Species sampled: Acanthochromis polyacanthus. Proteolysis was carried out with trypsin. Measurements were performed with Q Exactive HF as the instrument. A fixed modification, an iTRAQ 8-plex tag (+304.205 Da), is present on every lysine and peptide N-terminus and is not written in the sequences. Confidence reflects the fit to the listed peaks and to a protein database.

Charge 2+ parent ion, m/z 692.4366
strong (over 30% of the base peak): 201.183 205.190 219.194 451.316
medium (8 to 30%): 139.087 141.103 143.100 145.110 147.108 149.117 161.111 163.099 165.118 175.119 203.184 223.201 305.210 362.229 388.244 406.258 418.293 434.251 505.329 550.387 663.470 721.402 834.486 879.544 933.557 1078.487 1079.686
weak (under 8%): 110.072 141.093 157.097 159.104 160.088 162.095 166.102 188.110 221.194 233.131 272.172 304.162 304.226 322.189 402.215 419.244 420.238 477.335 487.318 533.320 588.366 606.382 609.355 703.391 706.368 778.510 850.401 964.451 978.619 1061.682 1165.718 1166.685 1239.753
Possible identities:
  TVTDLVK (prob. 99%)
Mods: only the fixed ones
Chemical formula: C48[13C]14H110N14[15N]2O18
Monoisotopic mass: 1382.8594 Da
Share of listed intensity explained: 27%
Bonds covered: 6 of 6
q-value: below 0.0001
Neutral mass: 1382.859 Da
Order taken from the database: none
Labelled peaks: y1 (451.316) | y2 (550.387) | y3 (663.470) | y5 (879.544) | y6 (978.619) | b1 (406.258) | b2 (505.329) | b3 (606.382) | b4 (721.402) | b5 (834.486) | b6 (933.557) | b2-18 (487.318) | b3-18 (588.366) | b4-18 (703.391) | a2 (477.335) | tag ion (305.210)